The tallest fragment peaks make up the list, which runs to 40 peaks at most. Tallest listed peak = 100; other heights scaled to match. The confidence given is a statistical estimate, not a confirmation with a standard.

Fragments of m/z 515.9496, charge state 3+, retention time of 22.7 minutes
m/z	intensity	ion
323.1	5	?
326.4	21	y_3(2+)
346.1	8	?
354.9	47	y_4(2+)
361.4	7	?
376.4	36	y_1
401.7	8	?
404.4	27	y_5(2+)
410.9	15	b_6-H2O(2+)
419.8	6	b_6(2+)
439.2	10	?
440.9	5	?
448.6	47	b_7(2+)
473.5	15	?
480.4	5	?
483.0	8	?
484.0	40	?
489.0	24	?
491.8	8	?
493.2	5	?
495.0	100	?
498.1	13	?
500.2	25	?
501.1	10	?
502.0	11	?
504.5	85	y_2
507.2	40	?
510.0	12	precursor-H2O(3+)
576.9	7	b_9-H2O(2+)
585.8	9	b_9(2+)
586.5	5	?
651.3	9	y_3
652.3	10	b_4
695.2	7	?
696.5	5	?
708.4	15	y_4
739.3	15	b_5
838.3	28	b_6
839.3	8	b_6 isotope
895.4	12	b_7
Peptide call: (tmt)-SATYSVGM(ox)QK(tmt) 0.99
Calculated mass: 1544.8274 Da
Precursor mass error: -0.3 ppm
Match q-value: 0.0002
Stretches of unproven order: S1-Y4

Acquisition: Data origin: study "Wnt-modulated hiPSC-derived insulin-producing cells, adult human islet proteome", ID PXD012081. Sample organism: Homo sapiens. Recorded for this sample: run type: fraction series; material: hiPSC-derived pancreatic endocrine cells and adult pancreatic islets (mixed in TMT pool); extract: basic pH reversed-phase peptide fraction. The protease here was trypsin. Instrument = Orbitrap Fusion; fragmentation = CID. Fragment tolerance: 0.5 m/z.